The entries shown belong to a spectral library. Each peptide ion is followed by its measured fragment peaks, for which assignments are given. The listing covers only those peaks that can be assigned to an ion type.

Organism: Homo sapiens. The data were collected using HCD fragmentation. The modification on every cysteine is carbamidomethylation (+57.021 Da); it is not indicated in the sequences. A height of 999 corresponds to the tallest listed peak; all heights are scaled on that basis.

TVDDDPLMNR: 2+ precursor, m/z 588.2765
173.130 959 a2
175.120 38 y1
187.109 18 internal VD-28
201.125 436 b2
215.104 29 internal VD
289.164 45 y2
316.152 79 b3
346.091 34 internal DDD
420.205 41 y3
431.179 30 b4
528.197 18 b5-18
533.292 19 y4
537.753 21 y9^2+
546.208 63 b5
630.344 457 y5
745.371 100 y6
860.400 119 y7
957.412 21 y8-18
958.405 32 y8-17
975.427 999 y8
1074.506 19 y9
Match confidence: firm, 99%

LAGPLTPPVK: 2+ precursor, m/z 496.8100
127.087 201 internal GP-28
129.103 156 y1-18
130.086 83 y1-17
147.113 141 y1
155.082 204 internal GP
157.134 428 a2
169.133 27 internal PV-28
181.098 22 internal TP-18
183.149 109 internal PL-28
185.129 260 b2
195.113 25 internal PP
197.129 44 internal PV
199.108 27 internal TP
211.144 67 internal PL
215.139 85 internal LT
226.119 32 internal AGP
242.151 60 b3
246.181 33 y2
268.166 69 internal GPL
294.182 116 internal PPV
312.192 212 internal PLT
321.193 26 b4-18
325.224 20 y3-18
343.234 155 y3
367.233 62 y7-18^2+
369.214 54 internal GPLT
376.240 102 y7^2+
395.230 23 internal TPPV
395.745 40 y8-18^2+
440.287 999 y4
523.323 71 y5-18
535.323 27 b6-18
541.335 320 y5
636.408 85 y6-18
654.419 186 y6
751.474 82 y7
808.493 241 y8
879.532 86 y9
Match confidence: firm, 99%

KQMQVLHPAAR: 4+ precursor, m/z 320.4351
110.072 230 immonium H
175.121 79 y1
207.628 129 y4^2+
239.152 110 b2-18
240.136 152 b2-17
257.163 71 b2
276.158 273 y5^2+
317.196 69 y3
332.701 200 y6^2+
350.222 100 internal VLH
371.178 31 b3-17
382.234 213 y7^2+
388.206 124 b3
414.249 999 y4
437.752 679 y8-17^2+
499.237 24 b4-17
516.262 21 b4
551.308 118 y5
664.390 18 y6
Match confidence: firm, 99%

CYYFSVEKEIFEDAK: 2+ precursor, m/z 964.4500
120.081 193 immonium F
129.102 458 y1-18
130.086 113 y1-17
133.043 121 a1
136.075 472 immonium Y
147.112 234 y1
200.138 59 y2-18
218.149 433 y2
240.134 170 internal EK-18
243.133 87 internal EI
258.143 95 internal EK
296.105 999 a2
324.100 797 b2
333.175 170 y3
371.227 136 internal KEI
459.167 83 a3
462.218 100 y4
487.163 633 b3
609.284 186 y5
721.369 72 y12^2+
722.375 114 y6
802.892 151 y13^2+
851.407 99 y7
979.505 165 y8
1108.554 321 y9
1206.510 71 b9
1207.618 145 y10
1294.646 331 y11
1441.720 250 y12
1604.792 165 y13
Match confidence: good, 90%

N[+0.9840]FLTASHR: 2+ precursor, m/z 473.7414
110.072 291 immonium H
120.081 167 immonium F
175.120 237 y1
187.145 38 internal LT-28
215.139 74 internal LT
235.108 845 a2
263.103 471 b2
286.154 47 y5^2+
312.179 32 y2
333.688 58 y6-18^2+
342.694 96 y6^2+
376.189 51 b3
399.211 160 y3
416.230 30 y7^2+
459.225 29 b4-18
464.740 50 precursor-18^2+
470.249 370 y4
477.236 26 b4
553.289 50 y5-18
571.297 999 y5
666.371 71 y6-18
667.360 30 y6-17
684.382 510 y6
831.457 30 y7
Match confidence: firm, 99%